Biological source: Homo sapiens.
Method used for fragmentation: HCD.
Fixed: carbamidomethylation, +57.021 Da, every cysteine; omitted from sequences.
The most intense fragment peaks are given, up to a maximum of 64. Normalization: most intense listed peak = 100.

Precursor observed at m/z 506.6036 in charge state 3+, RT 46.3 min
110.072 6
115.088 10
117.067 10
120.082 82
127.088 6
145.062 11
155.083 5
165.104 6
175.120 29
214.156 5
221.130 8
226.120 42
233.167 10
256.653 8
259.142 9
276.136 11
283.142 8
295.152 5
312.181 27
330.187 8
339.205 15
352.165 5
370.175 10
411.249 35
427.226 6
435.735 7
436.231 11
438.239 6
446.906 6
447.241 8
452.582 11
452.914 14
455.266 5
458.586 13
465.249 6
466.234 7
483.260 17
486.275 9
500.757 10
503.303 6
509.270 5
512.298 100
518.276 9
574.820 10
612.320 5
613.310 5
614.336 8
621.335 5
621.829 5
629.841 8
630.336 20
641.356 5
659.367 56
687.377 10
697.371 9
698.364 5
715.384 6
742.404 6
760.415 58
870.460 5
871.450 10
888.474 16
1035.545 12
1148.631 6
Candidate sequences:
  SGPQLFQTFTVHR (confidence 99%)
Mods: none
Formula: C69H104N20O19
Explained intensity: 84%
Cleavages seen: 10 of 12
What each peak is:
- y4, 512.298
- imm(F), 120.082
- y6, 760.415
- y5, 659.367
- internal PQ, 226.120
- y3, 411.249
- y1, 175.120
- y2, 312.181
- b6, 630.336
- b5, 483.260
- y7, 888.474
- internal PQL, 339.205
- y11^3+, 458.586
- y8, 1035.545
- y7-17^2+, 436.231
- internal FQ, 276.136
- b2, 145.062
- b4, 370.175
- a2, 117.067
- y11^2+, 687.377
- y9^2+, 574.820
- y7-17, 871.450
- internal PQLF, 486.275
- y8^2+, 518.276
- y4^2+, 256.653
- y5^2+, 330.187
- internal PQLFQ, 614.336
- y10-18^2+, 629.841
- internal GPQ, 283.142
- b5-17, 466.234
- y7-18^2+, 435.735
- y6-18, 742.404
- internal PQLFQT, 715.384
- b5-18, 465.249
- y9, 1148.631
- imm(H), 110.072
- internal GP-28, 127.088
- y2-17, 295.152
- a5, 455.266
- b6-18, 612.320
- y8-18^2+, 509.270
- y7-18, 870.460
- internal GP, 155.083
- b4-18, 352.165
- y5-18, 641.356